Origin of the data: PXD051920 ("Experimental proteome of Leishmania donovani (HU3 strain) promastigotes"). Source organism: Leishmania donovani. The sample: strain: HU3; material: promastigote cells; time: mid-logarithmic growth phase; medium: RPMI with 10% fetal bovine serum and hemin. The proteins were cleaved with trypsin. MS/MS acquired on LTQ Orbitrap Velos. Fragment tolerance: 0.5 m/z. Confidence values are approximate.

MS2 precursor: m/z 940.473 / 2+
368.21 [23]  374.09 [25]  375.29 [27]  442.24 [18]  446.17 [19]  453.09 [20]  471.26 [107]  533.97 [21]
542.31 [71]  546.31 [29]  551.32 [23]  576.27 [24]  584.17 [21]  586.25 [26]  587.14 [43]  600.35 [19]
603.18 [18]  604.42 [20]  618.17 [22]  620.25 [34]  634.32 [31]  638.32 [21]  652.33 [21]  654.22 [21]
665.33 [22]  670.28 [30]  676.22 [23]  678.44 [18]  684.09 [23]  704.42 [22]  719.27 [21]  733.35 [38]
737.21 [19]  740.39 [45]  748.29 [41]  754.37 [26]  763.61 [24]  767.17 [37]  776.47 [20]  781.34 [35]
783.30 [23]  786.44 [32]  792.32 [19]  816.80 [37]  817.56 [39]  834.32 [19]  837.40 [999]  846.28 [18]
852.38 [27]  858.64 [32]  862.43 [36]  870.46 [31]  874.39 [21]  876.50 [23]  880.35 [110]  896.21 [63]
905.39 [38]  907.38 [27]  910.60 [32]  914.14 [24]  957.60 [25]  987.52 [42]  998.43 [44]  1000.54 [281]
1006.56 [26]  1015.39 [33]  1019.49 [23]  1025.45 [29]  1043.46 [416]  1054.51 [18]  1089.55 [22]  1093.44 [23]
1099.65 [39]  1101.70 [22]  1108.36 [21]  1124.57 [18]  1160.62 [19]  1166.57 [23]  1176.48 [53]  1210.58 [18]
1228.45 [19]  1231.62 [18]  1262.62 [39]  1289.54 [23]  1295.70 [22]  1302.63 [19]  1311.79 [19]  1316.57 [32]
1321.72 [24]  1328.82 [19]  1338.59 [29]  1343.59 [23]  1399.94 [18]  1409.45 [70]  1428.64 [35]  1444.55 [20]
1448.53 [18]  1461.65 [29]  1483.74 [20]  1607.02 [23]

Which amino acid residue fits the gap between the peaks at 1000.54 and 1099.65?
The difference is 99.11, which corresponds to valine (V), residue mass 99.07.

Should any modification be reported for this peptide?
No, nothing to report.

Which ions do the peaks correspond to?
471.26 = y4+; 542.31 = y5+; 740.39 = y7+; 837.40 = y8+; 1000.54 = y9+; 1099.65 = y10+; 1343.59 = y12+; 652.33 = b5+; 781.34 = b6+; 880.35 = b7+; 1043.46 = b8+; 1338.59 = b11+; 1210.58 = y11-H2O+; 634.32 = b5-H2O+; 862.43 = b7-H2O+; 1025.45 = b8-H2O+; 852.38 = a7+

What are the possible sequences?
LFEFDEVYPPTAPQAR (99%)

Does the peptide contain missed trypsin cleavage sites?
Count: 0.

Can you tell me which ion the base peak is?
It is y8+ at m/z 837.40: the last 8 residues (PPTAPQAR), charge 1+.

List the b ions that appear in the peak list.
b5, b6, b7, b8 and b11.

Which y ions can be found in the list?
y4, y5, y7, y8, y9, y10 and y12.